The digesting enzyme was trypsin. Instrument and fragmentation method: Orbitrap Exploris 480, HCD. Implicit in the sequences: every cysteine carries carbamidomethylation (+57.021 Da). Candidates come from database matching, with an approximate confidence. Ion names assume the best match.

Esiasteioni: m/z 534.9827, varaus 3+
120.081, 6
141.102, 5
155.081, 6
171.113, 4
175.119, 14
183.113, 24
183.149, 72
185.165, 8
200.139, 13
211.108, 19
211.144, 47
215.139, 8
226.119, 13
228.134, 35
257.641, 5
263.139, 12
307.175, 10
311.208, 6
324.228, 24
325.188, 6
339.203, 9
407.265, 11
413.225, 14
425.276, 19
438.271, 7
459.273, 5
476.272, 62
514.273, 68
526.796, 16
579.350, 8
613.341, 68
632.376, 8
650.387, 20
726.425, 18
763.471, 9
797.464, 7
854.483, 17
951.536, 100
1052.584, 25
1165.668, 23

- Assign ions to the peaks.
  y1 = 175.119, y3 = 413.225, y4 = 514.273, y4^2 = 257.641, y5 = 613.341, y5^2 = 307.175, y6 = 726.425, y7 = 797.464, y8 = 854.483, y9 = 951.536, y9^2 = 476.272, y10 = 1052.584, y10^2 = 526.796, y11 = 1165.668, y13^3 = 459.273, b2 = 228.134, b3 = 325.188, b4 = 438.271, b2-NH3 = 211.108, a2 = 200.139, int PG = 155.081, int PI-CO = 183.149, int PI = 211.144, int LT = 215.139, int PGA = 226.119, int PIL = 324.228, int PGAI = 339.203, int PILT = 425.276, int PILTPG = 579.350

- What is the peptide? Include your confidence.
  INPILTPGAIVTTHR
How sure: 99%